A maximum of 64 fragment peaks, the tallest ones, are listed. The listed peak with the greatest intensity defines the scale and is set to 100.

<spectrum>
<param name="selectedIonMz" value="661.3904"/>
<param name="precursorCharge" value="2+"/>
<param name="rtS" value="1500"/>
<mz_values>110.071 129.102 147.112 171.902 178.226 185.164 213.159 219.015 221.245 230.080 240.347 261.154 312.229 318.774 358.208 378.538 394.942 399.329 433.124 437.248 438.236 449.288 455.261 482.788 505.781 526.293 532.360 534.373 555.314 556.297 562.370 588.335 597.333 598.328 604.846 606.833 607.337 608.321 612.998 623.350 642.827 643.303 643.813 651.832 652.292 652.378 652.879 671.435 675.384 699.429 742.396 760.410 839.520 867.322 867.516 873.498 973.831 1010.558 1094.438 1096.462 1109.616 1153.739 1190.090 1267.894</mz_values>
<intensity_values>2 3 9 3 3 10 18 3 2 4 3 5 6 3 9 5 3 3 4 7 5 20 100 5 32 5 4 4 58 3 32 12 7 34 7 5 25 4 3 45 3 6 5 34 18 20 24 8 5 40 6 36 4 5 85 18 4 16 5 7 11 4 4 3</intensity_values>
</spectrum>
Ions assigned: 147.11 y1; 261.15 y2; 358.21 y3; 455.26 y4; 526.29 y5; 623.35 y6; 760.41 y7; 873.50 y8; 437.25 y8 2+; 1010.56 y9; 505.78 y9 2+; 1109.62 y10; 555.31 y10 2+; 604.85 y11 2+; 213.16 b2; 312.23 b3; 449.29 b4; 562.37 b5; 699.43 b6; 867.52 b8; 482.79 b9 2+; 588.34 b11 2+; 129.10 y1-H2O; 438.24 y4-NH3; 185.16 a2; 534.37 a5; 671.44 a6; 839.52 a8; 652.38 p-H2O 2+; 652.88 p-NH3 2+; 110.07 H immonium
Sequence: IVVHLHPAPPNK
Probability correct: 99%
Modifications: none
Chemical formula: C62H100N18O14
Calculated monoisotopic mass: 1320.7666 Da
Precursor mass error: -0.3 ppm
Explained intensity: 74%
Cleavages seen: 11 of 11
Residues whose order the peaks leave open: none

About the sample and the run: Conditions of this sample: run type: standard. Fragmented using HCD. The peptides are synthetic standards.